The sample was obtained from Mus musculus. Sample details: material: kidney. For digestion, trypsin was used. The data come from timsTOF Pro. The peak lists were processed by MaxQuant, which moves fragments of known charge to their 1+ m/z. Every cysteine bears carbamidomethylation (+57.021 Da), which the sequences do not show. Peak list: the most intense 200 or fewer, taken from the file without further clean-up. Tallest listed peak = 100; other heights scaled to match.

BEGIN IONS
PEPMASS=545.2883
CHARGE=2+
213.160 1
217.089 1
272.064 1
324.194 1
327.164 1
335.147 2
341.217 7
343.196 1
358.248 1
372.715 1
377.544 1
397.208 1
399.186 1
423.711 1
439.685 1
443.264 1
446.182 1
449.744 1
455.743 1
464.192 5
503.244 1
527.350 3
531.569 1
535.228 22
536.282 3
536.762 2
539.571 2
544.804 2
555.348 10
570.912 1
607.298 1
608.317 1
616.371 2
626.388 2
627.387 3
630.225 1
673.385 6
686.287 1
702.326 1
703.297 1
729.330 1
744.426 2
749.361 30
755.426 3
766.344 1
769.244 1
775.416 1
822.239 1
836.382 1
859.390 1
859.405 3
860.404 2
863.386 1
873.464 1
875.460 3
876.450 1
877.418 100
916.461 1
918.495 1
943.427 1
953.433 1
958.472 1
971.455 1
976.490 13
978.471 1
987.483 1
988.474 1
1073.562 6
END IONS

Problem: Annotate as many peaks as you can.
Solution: 335.147 y2, 464.192 y3, 535.228 y4, 749.361 y5, 877.418 y6, 976.490 y7, 213.160 b2, 341.217 b3, 555.348 b4, 626.388 b5, 755.426 b6, 446.182 y3-H2O, 859.405 y6-H2O, 958.472 y7-H2O, 324.194 b3-NH3, 536.282 precursor-H2O(2+), 343.196 internal-QK[hydroxyisobutyryl], 860.404 y6-H2O iso1

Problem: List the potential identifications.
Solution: IVQK[hydroxyisobutyryl]AECR [highly likely]

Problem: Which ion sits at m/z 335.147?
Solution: It is y2 at m/z 335.147: the last 2 residues (CR), charge 1+.

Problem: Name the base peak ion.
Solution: The peak at m/z 877.418 is the ion y6, which here means the last 6 residues (QKAECR), charge 1+.

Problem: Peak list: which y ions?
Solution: y2, y3, y4, y5, y6 and y7.